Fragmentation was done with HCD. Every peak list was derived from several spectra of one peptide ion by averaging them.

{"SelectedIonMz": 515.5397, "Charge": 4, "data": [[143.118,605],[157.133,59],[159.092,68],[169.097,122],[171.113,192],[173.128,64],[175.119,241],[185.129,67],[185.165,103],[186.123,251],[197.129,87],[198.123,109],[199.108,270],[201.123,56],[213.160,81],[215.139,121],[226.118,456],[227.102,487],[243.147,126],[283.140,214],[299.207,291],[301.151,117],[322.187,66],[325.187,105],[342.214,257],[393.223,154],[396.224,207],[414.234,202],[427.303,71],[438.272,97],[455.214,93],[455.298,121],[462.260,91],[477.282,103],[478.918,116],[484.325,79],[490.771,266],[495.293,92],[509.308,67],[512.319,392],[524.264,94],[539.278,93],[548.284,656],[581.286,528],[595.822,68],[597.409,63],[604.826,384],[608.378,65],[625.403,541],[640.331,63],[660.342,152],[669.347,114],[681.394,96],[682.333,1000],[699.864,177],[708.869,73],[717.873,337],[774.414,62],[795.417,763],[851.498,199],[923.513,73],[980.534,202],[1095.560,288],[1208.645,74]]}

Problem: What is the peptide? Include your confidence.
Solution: AVGK[Carboxymethyl]VLPELNGKLTGMAFR (99%)

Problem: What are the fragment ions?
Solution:
682.333 y6
795.417 y7
143.118 a2
581.286 y5
227.102 int. PE
299.207 int. GKL
199.108 b4-NH3 2+
490.771 y9 2+
186.123 int. GK
175.119 y1
396.224 b4-H2O
980.534 y9
414.234 b4
171.113 b2
393.223 y3
660.342 y12-NH3 2+
215.139 int. LT
185.165 int. VL-CO
524.264 y4
539.278 y10-NH3 2+
495.293 b5-H2O
462.260 y8 2+
197.129 int. LT-H2O
213.160 int. VL
923.513 y8
708.869 y13-NH3 2+
595.822 y11-NH3 2+
322.187 y2
608.378 b6-H2O

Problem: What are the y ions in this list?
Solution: y1, y2, y3, y4, y5, y6, y7, y8 and y9.